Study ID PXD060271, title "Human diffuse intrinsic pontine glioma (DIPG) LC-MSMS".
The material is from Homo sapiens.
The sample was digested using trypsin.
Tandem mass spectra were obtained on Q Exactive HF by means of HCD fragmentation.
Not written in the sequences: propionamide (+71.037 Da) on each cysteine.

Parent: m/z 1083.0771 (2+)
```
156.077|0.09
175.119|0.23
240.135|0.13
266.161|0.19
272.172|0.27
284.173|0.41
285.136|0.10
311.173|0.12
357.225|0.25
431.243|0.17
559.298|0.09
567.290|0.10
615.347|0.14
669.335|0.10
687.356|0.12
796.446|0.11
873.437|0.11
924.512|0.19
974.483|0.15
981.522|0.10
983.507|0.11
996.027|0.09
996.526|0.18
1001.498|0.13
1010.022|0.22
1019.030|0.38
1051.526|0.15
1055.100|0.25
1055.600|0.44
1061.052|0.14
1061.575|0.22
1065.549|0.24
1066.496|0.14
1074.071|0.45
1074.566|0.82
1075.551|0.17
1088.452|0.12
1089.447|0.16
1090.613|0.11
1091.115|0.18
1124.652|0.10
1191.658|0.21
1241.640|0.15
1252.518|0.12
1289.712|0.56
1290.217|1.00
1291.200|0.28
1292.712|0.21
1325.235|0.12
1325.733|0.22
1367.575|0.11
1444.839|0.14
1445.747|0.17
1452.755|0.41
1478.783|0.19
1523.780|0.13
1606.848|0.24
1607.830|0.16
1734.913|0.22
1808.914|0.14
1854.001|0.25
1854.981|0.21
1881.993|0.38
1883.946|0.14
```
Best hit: TVRPWGVQGPLTWQQFHK [very high]
Mods: none
Formula: C102H149N29O24
Share of listed intensity explained: 38%
Backbone bonds with an ion: 11 of 17
Species: Homo sapiens
Marked peaks:
1074.566 p-NH3++
1074.071 p-H2O++
284.173 y2+
1881.993 b16+
357.225 b3+
1606.848 b14+
1734.913 b15+
1010.022 b17++
1191.658 b11+
1292.712 b12+
266.161 y2-H2O+
924.512 b8+
1478.783 b13+
431.243 y3+
1241.640 y10+
974.483 y7+
1808.914 y15+
1001.498 b17-NH3++
687.356 y5+
796.446 b7+
873.437 y6+
981.522 b9+
559.298 y4+